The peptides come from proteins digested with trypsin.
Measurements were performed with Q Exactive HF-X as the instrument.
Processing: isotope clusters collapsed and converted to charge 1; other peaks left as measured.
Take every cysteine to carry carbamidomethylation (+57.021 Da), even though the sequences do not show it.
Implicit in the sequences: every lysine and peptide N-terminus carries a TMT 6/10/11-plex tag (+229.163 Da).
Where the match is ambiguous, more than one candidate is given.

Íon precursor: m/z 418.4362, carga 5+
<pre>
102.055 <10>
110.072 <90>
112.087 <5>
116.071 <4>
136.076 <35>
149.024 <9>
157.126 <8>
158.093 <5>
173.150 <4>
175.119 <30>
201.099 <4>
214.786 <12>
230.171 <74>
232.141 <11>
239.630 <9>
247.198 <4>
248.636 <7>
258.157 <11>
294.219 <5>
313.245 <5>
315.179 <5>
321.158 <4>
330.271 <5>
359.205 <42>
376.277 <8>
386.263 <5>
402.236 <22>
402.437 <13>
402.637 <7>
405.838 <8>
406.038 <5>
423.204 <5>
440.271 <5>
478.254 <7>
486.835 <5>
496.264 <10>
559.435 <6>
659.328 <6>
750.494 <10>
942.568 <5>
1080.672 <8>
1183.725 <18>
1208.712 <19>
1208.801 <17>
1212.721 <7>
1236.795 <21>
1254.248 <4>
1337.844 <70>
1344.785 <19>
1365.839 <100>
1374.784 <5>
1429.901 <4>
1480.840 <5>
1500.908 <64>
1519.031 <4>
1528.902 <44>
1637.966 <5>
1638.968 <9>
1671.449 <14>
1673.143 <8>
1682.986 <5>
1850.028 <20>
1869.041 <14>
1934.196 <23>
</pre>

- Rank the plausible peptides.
  KYEKEYHTM(+15.99)R
How sure: 0.99

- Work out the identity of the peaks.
  102.055 is E immonium, 110.072 is H immonium, 112.087 is R-NH3 immonium, 136.076 is Y immonium, 158.093 is y1-NH3, 175.119 is y1, 230.171 is cleaved tag, 258.157 is y2-CH4SO, 294.219 is b1²⁺, 359.205 is y3-CH4SO, 423.204 is y3, 440.271 is b3²⁺, 496.264 is y4-CH4SO, 559.435 is a1, 659.328 is y5-CH4SO, 750.494 is b2, 1208.801 is a4, 1236.795 is b4, 1337.844 is a5, 1365.839 is b5, 1500.908 is a6, 1528.902 is b6

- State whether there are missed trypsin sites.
  2; cleavage was missed after K1 and K4.

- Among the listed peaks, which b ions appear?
  b1, b2, b3, b4, b5 and b6.

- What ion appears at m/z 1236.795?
  The ion observed at m/z 1236.795 is b4. It represents the first 4 residues (KYEK), charge 1+.